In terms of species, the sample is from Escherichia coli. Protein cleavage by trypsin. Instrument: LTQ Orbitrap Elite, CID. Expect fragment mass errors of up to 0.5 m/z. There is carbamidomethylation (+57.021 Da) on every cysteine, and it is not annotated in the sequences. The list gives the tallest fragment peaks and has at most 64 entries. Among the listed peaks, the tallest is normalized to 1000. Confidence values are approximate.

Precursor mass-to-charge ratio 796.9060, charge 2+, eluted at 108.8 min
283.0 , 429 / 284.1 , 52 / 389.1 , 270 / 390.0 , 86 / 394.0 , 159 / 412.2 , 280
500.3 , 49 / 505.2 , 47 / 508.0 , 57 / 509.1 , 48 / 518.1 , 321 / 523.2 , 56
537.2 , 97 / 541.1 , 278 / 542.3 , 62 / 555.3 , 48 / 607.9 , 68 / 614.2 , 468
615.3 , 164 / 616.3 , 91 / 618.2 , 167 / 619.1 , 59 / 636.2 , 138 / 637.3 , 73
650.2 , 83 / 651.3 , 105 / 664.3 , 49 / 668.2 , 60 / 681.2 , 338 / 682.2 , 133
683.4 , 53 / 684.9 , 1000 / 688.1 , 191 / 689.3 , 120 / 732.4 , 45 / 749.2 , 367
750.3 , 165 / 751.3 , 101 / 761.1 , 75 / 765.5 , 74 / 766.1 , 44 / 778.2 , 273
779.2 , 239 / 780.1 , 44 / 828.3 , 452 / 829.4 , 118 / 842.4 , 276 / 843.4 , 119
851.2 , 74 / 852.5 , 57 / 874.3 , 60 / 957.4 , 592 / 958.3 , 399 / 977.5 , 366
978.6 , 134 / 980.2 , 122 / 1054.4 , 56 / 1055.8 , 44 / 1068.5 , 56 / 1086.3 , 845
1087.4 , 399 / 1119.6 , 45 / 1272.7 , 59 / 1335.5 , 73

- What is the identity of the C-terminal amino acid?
  Arginine (R).

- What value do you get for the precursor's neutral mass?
  1591.797 Da, obtained as 2 × (m/z − 1.00728).

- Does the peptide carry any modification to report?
  Reportable modification: yes; cyclisation to pyroglutamate on the N-terminus.

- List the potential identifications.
  - (pyro)-QIPGKEEFYETLR (0.99)

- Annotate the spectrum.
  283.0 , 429 [?] / 284.1 , 52 [?] / 389.1 , 270 [y3] / 390.0 , 86 [y3 M+1] / 394.0 , 159 [?] / 412.2 , 280 [?]
500.3 , 49 [y4-H2O] / 505.2 , 47 [?] / 508.0 , 57 [?] / 509.1 , 48 [?] / 518.1 , 321 [y4] / 523.2 , 56 [?]
537.2 , 97 [?] / 541.1 , 278 [?] / 542.3 , 62 [?] / 555.3 , 48 [?] / 607.9 , 68 [y9^2+] / 614.2 , 468 [?]
615.3 , 164 [?] / 616.3 , 91 [?] / 618.2 , 167 [b6-H2O] / 619.1 , 59 [?] / 636.2 , 138 [b6] / 637.3 , 73 [b6 M+1]
650.2 , 83 [?] / 651.3 , 105 [?] / 664.3 , 49 [y5-NH3] / 668.2 , 60 [?] / 681.2 , 338 [y5] / 682.2 , 133 [y5 M+1]
683.4 , 53 [?] / 684.9 , 1000 [y11^2+] / 688.1 , 191 [?] / 689.3 , 120 [?] / 732.4 , 45 [y12-H2O^2+] / 749.2 , 367 [?]
750.3 , 165 [?] / 751.3 , 101 [?] / 761.1 , 75 [?] / 765.5 , 74 [?] / 766.1 , 44 [?] / 778.2 , 273 [?]
779.2 , 239 [?] / 780.1 , 44 [?] / 828.3 , 452 [y6] / 829.4 , 118 [y6 M+1] / 842.4 , 276 [?] / 843.4 , 119 [?]
851.2 , 74 [?] / 852.5 , 57 [?] / 874.3 , 60 [?] / 957.4 , 592 [y7] / 958.3 , 399 [y7 M+1] / 977.5 , 366 [?]
978.6 , 134 [?] / 980.2 , 122 [?] / 1054.4 , 56 [?] / 1055.8 , 44 [?] / 1068.5 , 56 [y8-H2O] / 1086.3 , 845 [y8]
1087.4 , 399 [y8 M+1] / 1119.6 , 45 [?] / 1272.7 , 59 [?] / 1335.5 , 73 [?]

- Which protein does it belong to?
  2,4-dienoyl-CoA reductase [(2E)-enoyl-CoA-producing] (fadH, P42593), residues 418 to 430.

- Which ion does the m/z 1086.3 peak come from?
  m/z 1086.3 corresponds to y8, i.e. the last 8 residues (EEFYETLR), charge 1+.

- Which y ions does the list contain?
  y3, y4, y5, y6, y7, y8, y9 and y11.

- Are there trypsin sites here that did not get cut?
  missed=1; after K5.